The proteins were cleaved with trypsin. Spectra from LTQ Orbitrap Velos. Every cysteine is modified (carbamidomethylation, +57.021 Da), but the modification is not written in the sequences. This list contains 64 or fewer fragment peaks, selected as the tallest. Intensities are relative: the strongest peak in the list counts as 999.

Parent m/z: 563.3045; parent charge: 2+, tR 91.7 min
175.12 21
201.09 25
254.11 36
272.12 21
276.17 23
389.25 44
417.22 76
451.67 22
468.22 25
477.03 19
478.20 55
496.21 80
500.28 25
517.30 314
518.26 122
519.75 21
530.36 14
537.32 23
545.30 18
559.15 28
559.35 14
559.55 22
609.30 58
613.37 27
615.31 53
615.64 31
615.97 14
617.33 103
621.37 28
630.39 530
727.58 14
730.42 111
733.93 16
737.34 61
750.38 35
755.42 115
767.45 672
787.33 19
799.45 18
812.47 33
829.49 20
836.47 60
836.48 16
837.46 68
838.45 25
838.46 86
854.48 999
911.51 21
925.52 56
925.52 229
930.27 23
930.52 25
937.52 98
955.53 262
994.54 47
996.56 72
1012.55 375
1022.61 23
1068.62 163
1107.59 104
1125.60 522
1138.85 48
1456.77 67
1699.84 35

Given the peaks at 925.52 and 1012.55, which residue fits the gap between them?
Spacing 87.03 -> serine (S), residue mass 87.03.

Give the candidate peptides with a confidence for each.
1) [+42.0106]-ASASHLQLTR	0.99

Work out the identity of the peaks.
y1: 175.12
b2: 201.09
b3-18: 254.11
b3: 272.12
y2: 276.17
y3: 389.25
a5: 468.22
b5-18: 478.20
b5: 496.21
y4-17: 500.28
y4: 517.30
b6: 609.30
y5-17: 613.37
y5: 630.39
y6: 767.45
y7-18: 836.48
y7-17: 837.46
y7: 854.48
y8: 925.52
y9-18: 994.54
y9: 1012.55
parent: 1125.60